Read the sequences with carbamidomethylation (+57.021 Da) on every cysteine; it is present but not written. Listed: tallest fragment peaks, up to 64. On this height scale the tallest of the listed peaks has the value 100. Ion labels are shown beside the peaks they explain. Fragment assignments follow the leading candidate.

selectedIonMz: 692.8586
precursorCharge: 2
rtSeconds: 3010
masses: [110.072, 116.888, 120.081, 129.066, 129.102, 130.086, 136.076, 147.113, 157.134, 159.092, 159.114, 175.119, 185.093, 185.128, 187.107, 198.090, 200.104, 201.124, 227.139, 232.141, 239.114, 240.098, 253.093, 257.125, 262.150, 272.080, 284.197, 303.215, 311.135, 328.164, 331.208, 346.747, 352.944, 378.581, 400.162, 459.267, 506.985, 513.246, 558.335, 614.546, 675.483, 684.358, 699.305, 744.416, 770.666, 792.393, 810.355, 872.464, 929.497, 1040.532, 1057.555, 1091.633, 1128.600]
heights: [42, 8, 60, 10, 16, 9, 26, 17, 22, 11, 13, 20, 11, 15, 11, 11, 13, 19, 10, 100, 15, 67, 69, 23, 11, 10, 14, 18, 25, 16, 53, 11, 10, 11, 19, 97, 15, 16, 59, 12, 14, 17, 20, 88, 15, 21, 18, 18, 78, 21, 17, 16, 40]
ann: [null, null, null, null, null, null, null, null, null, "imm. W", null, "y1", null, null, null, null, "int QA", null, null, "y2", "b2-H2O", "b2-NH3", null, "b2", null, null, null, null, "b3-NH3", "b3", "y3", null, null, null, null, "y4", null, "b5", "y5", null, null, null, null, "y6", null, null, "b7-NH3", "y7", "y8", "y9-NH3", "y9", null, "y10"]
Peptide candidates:
1. QQAQGQWVQVGR (0.99)
Chemical formula: C59H93N21O18; Calculated monoisotopic mass: 1383.7007 Da; Mass error: +1.4 ppm; Explained intensity: 57%; Backbone bonds with an ion: 10 of 11; Species: Homo sapiens; Observed mass: 1383.703 Da; Stretches of unproven order: none

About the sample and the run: Source species: Homo sapiens. Fragment ions were generated by HCD.